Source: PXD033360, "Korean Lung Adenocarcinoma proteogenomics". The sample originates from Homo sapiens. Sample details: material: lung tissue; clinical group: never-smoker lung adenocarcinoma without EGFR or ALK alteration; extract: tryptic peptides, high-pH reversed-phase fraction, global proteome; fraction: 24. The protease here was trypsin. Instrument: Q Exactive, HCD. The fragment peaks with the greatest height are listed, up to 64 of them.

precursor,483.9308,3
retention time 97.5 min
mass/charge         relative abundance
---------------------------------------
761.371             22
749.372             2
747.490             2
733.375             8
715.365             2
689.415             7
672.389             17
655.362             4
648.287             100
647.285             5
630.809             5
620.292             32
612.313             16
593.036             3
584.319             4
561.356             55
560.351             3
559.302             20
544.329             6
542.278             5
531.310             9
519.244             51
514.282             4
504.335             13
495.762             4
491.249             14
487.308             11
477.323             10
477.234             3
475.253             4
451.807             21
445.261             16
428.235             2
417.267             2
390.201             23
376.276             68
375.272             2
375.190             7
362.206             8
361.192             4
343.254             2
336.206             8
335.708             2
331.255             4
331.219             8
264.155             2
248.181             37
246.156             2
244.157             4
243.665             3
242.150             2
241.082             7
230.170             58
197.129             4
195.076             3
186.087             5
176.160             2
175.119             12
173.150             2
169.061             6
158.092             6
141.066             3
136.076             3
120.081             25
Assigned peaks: y1 376.276; y2 504.335; y3 561.356; y4 689.415; b1 390.201; b2 519.244; b3 648.287; b4 761.371; y2-NH3 487.308; y2-NH3 2+ 244.157; y3-NH3 544.329; y4-NH3 672.389; a1 362.206; a2 491.249; a3 620.292; a4 733.375; int(QG-CO) 158.092; int(QG) 186.087; int(LQ) 242.150; intact tag 230.170
Leading candidate: [TMT6plex]-C[Carbamidomethyl]EELQGQK[TMT6plex]
Conf.: very strong, 99%
Mods: a TMT 6/10/11-plex tag on the N-terminus, carbamidomethylation on C1 and a TMT 6/10/11-plex tag on K8
Chemical formula: C55[13C]8H106N14[15N]2O20S
Calculated mass: 1448.7699 Da
Error: +0.5 ppm
Backbone bonds with an ion: 7 of 7
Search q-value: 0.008
Protein: Properdin (CFP, P27918)
Organism: Homo sapiens
Measured neutral mass: 1448.771 Da